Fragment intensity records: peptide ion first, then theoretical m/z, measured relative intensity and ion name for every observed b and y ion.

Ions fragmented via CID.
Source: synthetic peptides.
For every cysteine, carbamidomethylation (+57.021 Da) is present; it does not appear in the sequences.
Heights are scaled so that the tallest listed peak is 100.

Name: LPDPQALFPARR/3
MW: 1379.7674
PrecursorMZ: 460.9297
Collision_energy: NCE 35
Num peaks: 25
166.114 1 y2^2
175.119 1 y1
211.144 3 b2
250.159 2 y4^2
323.693 1 y5^2
326.171 5 b3
331.220 1 y2
380.235 1 y6^2
402.257 1 y3
415.753 2 y7^2
423.224 100 b4
479.783 1 y8^2
499.310 2 y4
528.309 43 y9^2
551.282 1 b5
585.823 42 y10^2
603.835 1 b11^2
622.320 1 b6
634.349 78 y11^2
646.378 1 y5
735.404 2 b7
759.462 1 y6
882.472 1 b8
958.558 1 y8
1050.562 1 b10

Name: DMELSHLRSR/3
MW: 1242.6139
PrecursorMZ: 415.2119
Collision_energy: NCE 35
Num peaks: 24
131.579 1 y2^2
175.119 1 y1
209.630 1 y3^2
247.075 6 b2
262.151 1 y2
266.172 1 y4^2
334.701 2 y5^2
357.150 1 b6^2
376.117 4 b3
378.217 13 y6^2
413.692 1 b7^2
418.252 1 y3
434.759 24 y7^2
489.201 1 b4
491.742 1 b8^2
499.281 100 y8^2
531.336 1 y4
535.258 1 b9^2
564.801 3 y9^2
576.233 1 b5
668.395 1 y5
713.292 1 b6
755.427 1 y6
826.376 1 b7

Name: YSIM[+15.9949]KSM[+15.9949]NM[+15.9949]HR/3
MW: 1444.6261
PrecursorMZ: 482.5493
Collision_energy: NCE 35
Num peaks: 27
175.119 5 y1
230.110 2 y3^2
251.103 16 b2
287.132 1 y4^2
312.178 7 y2
320.162 3 b5^2
360.649 2 y5^2
364.187 2 b3
404.165 6 y6^2
437.196 9 b7^2
459.213 5 y3
468.213 24 y7^2
494.217 4 b8^2
511.222 4 b4
541.731 27 y8^2
567.735 8 b9^2
573.256 6 y4
598.273 100 y9^2
636.265 11 b10^2
639.317 2 b5
641.789 73 y10^2
720.292 1 y5
726.349 1 b6
807.324 2 y6
873.384 1 b7
935.419 1 y7
1134.463 1 b9

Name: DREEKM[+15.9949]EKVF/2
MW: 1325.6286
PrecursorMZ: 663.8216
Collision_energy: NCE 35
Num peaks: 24
265.155 1 y2
272.135 1 b2
335.167 1 y5^2
393.250 3 y3
399.215 1 y6^2
401.178 2 b3
403.179 1 b6^2
463.736 1 y7^2
467.700 2 b7^2
522.292 4 y4
528.258 1 y8^2
530.221 9 b4
531.748 37 b8^2
581.282 100 b9^2
606.308 20 y9^2
658.315 2 b5
669.328 1 y5
797.423 3 y6
805.351 3 b6
926.465 1 y7
934.393 7 b7
1055.508 1 y8
1062.488 3 b8
1161.557 1 b9

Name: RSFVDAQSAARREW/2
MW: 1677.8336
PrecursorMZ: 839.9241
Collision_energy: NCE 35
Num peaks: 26
438.228 1 y7^2
490.241 6 y3
490.277 6 b4
502.257 1 y8^2
537.776 5 y9^2
595.289 8 y10^2
595.307 8 b11^2
605.304 69 b5
644.823 2 y11^2
646.342 1 y4
673.358 100 b12^2
676.341 2 b6
718.357 2 y12^2
737.879 59 b13^2
761.873 22 y13^2
788.416 1 y6
804.400 7 b7
875.448 2 y7
962.469 1 b9
1033.506 4 b10
1074.544 50 y9
1189.571 5 y10
1189.607 5 b11
1345.708 1 b12
1435.708 1 y12
1522.740 1 y13

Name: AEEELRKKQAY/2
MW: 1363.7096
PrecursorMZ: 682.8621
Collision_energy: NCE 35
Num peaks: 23
201.087 2 b2
253.118 1 y2
330.130 4 b3
381.177 4 y3
428.730 1 b7^2
453.780 11 y7^2
459.172 3 b4
492.777 14 b8^2
509.272 17 y4
518.301 21 y8^2
556.807 46 b9^2
582.822 66 y9^2
592.325 100 b10^2
637.367 12 y5
647.344 14 y10^2
728.357 12 b6
793.468 9 y6
856.452 33 b7
906.552 11 y7
984.547 37 b8
1035.595 4 y8
1112.606 1 b9
1164.637 4 y9

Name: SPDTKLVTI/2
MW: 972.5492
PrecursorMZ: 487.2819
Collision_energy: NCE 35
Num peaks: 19
185.092 15 b2
233.150 63 y2
265.134 1 b5^2
300.119 12 b3
332.218 3 y3
371.211 2 b7^2
395.239 2 y7^2
401.167 9 b4
421.735 38 b8^2
443.766 61 y8^2
445.302 3 y4
529.262 9 b5
573.397 11 y5
642.346 9 b6
674.445 19 y6
741.414 100 b7
789.472 45 y7
842.462 57 b8
886.524 1 y8